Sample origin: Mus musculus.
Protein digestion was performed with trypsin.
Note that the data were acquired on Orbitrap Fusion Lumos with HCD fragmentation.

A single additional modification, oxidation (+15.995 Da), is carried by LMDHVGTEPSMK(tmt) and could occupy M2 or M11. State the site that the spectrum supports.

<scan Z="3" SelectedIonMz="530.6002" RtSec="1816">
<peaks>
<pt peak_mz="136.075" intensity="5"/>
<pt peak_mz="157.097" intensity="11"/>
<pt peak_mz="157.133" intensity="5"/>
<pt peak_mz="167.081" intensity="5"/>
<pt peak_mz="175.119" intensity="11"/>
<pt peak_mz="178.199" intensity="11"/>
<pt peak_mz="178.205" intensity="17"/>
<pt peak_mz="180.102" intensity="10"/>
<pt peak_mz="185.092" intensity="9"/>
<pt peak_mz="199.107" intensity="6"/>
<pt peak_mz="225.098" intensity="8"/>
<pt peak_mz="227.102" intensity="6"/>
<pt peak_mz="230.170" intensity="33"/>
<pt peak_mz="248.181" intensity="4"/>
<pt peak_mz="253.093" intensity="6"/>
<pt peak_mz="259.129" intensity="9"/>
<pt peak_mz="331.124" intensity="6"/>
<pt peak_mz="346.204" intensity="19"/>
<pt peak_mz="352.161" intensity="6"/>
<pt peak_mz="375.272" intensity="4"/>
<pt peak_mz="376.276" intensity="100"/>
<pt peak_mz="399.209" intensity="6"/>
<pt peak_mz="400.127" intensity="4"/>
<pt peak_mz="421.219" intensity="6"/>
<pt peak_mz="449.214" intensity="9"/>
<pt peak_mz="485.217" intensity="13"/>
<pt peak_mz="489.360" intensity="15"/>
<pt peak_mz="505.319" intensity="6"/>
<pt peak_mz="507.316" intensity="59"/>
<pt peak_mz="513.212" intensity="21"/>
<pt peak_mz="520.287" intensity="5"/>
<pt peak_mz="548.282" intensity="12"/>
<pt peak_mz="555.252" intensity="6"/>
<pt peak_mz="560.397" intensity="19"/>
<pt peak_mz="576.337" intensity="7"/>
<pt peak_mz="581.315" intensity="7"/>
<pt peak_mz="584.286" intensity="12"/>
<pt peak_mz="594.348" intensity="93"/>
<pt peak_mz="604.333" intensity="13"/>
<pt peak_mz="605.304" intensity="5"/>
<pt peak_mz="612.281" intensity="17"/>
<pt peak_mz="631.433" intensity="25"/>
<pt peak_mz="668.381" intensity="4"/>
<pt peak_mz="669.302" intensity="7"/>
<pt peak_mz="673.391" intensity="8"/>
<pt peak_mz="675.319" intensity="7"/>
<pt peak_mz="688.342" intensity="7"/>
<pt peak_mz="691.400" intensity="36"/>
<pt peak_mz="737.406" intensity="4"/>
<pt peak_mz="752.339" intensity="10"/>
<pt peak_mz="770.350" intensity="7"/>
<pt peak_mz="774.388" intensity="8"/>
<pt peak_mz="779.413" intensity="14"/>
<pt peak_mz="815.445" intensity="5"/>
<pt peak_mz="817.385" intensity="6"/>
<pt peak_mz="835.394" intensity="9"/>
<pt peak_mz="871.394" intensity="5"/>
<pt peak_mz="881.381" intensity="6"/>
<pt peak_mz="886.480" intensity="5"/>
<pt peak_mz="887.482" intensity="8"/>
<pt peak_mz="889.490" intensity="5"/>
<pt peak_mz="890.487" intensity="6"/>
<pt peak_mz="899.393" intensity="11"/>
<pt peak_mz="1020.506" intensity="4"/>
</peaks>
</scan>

M2, not M11, is consistent with y2 at 507.316, y3 at 594.348 and y4 at 691.400. The answer is M2, corresponding to LM(ox)DHVGTEPSMK(tmt).

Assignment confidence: highly likely, 95%
Labelled peaks: 376.276: y1, 507.316: y2, 594.348: y3, 691.400: y4, 346.204: y4²⁺, 513.212: b4, 612.281: b5, 669.302: b6, 770.350: b7, 899.393: b8, 576.337: y3-H2O, 673.391: y4-H2O, 449.214: b4-CH4SO, 548.282: b5-CH4SO, 605.304: b6-CH4SO, 752.339: b7-H2O, 835.394: b8-CH4SO, 881.381: b8-H2O, 485.217: a4, 584.286: a5, 871.394: a8, 157.097: internal VG, 167.081: internal PS-H2O, 185.092: internal PS, 199.107: internal EP-CO, 225.098: internal DH-CO, 227.102: internal EP, 253.093: internal DH, 352.161: internal DHV, 400.127: internal M(ox)DH, 230.170: tag ion